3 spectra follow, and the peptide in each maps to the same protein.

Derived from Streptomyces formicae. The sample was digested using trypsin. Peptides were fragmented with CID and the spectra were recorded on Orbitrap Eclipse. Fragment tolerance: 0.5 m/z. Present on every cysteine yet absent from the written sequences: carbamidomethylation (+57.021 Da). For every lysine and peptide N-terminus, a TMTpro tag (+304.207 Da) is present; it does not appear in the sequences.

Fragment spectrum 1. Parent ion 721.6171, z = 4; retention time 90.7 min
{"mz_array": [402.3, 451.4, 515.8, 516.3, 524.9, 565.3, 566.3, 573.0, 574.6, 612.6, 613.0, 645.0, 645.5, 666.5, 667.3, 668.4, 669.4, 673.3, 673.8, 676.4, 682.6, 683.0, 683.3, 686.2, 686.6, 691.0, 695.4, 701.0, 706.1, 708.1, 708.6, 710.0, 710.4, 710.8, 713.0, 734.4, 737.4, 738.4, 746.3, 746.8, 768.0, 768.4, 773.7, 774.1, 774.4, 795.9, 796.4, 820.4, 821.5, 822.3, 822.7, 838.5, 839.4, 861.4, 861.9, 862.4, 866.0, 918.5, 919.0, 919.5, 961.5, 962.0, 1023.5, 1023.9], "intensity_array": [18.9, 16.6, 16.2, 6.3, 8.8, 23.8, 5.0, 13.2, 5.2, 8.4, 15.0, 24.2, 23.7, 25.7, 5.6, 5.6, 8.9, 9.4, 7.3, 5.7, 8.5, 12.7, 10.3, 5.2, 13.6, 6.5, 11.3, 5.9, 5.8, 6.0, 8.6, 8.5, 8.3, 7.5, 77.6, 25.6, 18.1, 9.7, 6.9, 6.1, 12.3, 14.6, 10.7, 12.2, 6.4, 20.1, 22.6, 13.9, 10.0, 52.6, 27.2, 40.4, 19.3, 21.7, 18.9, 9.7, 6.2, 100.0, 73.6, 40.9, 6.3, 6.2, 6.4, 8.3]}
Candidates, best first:
1. STWAAFEAHGEVMNPLTATYLNR (almost certain, 99%)
Annotated peaks:
402.3 y3 +LNR
565.3 y4 +Y
666.5 y5 +T
737.4 y6 +A
838.5 y7 +T
524.9 y9 2+ +PL
746.3 b11 2+
796.4 b12 2+ +V
861.4 b13 2+ +M
918.5 b14 2+ +N
566.3 y4 isotope
667.3 y5 isotope
738.4 y6 isotope
839.4 y7 isotope

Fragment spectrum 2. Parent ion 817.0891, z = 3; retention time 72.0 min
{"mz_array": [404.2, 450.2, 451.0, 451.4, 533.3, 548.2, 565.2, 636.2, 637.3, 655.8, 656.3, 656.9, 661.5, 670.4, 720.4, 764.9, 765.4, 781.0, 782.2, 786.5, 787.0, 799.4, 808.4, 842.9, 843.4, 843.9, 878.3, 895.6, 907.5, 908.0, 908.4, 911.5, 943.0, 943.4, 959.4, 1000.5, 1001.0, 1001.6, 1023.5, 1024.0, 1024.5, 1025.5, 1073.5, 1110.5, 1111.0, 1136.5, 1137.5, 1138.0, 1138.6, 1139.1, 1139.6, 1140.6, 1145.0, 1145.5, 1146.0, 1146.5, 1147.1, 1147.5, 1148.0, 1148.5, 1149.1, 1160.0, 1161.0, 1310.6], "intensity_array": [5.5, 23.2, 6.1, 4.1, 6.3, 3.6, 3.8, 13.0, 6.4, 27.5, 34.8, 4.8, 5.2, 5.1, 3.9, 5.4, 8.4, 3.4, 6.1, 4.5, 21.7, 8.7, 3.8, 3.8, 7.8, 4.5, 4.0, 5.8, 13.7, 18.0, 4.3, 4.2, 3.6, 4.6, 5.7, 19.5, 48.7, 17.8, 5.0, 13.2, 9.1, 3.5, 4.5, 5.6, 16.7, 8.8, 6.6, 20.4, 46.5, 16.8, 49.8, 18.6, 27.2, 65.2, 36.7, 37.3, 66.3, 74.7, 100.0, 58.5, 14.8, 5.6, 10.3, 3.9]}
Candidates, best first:
1. VEQSYIDKLEADCDR (almost certain, 99%)
Annotated peaks:
450.2 y3 +CDR
565.2 y4 +D
636.2 y5 +A
765.4 y6 +E
878.3 y7 +L
1310.6 y8 +K
656.3 y8 2+
1024.0 y14 2+
404.2 b1 +V
533.3 b2 +E
661.5 b3 +Q
911.5 b5 +SY
1024.5 b6 +I
1139.6 b7 +D
786.5 b8 2+ +K
908.0 b10 2+ +LE
943.0 b11 2+ +A
1001.0 b12 2+ +D
1138.0 b14 2+ +CD
548.2 y4-NH3
451.0 y3 isotope
637.3 y5 isotope
1025.5 b6 isotope
1140.6 b7 isotope

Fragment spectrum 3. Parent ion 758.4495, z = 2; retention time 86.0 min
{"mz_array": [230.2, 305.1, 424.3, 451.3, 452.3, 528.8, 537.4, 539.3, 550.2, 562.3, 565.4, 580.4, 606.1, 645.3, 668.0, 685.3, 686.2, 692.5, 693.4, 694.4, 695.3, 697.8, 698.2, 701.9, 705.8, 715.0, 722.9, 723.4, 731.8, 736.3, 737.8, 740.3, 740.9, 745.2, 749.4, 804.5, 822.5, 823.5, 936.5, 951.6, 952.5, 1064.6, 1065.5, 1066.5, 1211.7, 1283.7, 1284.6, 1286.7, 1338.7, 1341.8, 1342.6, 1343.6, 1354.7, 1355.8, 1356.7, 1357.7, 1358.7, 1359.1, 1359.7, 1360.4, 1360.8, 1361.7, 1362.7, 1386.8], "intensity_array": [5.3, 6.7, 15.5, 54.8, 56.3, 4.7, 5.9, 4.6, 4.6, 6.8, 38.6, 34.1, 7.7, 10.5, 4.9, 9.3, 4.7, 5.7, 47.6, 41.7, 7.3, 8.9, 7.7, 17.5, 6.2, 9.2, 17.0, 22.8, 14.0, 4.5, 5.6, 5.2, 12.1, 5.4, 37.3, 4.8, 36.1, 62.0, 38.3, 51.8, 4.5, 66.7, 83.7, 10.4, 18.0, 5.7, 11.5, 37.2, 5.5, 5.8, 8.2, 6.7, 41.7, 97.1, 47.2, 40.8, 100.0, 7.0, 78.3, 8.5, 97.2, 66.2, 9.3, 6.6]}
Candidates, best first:
1. FLEELEK (almost certain, 99%)
Annotated peaks:
451.3 y1 +K
580.4 y2 +E
693.4 y3 +L
822.5 y4 +E
951.6 y5 +E
1064.6 y6 +L
452.3 b1 +F
565.4 b2 +L
823.5 b4 +EE
936.5 b5 +L
1065.5 b6 +E
562.3 y2-H2O
804.5 y4-H2O
424.3 a1
537.4 a2
749.4 parent-H2O 2+
952.5 y5 isotope
1066.5 b6 isotope

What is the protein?
Corrinoid adenosyltransferase (KY5_5498c, A0A291QG72).

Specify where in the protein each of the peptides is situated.
VEQSYIDKLEADCDR (91-105), FLEELEK (106-112), STWAAFEAHGEVMNPLTATYLNR (141-163).

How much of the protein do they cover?
A total of 45 of 190 residues (24%).